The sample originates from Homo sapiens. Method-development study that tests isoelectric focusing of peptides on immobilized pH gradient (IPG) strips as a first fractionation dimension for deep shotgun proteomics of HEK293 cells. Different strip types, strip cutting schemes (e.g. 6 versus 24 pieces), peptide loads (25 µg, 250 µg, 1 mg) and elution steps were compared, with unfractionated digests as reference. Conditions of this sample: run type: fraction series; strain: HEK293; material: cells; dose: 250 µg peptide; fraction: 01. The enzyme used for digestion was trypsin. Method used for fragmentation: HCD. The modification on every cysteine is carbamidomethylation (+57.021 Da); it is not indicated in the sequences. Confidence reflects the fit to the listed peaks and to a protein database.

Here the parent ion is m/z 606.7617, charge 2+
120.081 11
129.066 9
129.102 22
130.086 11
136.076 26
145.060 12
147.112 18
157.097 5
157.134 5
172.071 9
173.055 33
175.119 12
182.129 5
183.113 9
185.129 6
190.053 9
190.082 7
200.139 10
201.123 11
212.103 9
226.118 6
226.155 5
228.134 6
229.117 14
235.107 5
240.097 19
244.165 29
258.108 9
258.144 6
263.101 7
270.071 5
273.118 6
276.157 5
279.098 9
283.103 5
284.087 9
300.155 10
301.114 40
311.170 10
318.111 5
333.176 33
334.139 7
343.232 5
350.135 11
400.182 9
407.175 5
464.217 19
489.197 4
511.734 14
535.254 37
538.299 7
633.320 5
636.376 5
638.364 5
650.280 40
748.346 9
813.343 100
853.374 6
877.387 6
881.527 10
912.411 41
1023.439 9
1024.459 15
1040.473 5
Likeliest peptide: [Carbamyl]-EQVYDAMGEK
Conf.: 99%
PTMs: carbamylation on the N-terminus | Elemental formula: C50H77N13O20S | Theoretical neutral mass: 1211.5129 Da | Mass error: -3.3 ppm | Matched intensity: 64% | Source protein: Nuclear autoantigenic sperm protein (NASP, P49321) | Residues: 145-154 | Measured neutral mass: 1211.509 Da | Residues whose order the peaks leave open: none
Matched peaks:
y1-H2O 129.102
y1-NH3 130.086
Imm-Y 136.076
a1 145.060
y1 147.112
b1 173.055
QV-CO internal 200.139
QV internal 228.134
y2-H2O 258.144
a2 273.118
y2 276.157
YD internal 279.098
b2-H2O 283.103
b2-NH3 284.087
b2 301.114
DAM internal 318.111
y3 333.176
YDA internal 350.135
b3 400.182
y7 2+ 407.175
y4 464.217
y9-H2O 2+ 511.734
y5 535.254
y6 650.280
y7 813.343
y8 912.411
y9-NH3 1023.439
y9 1040.473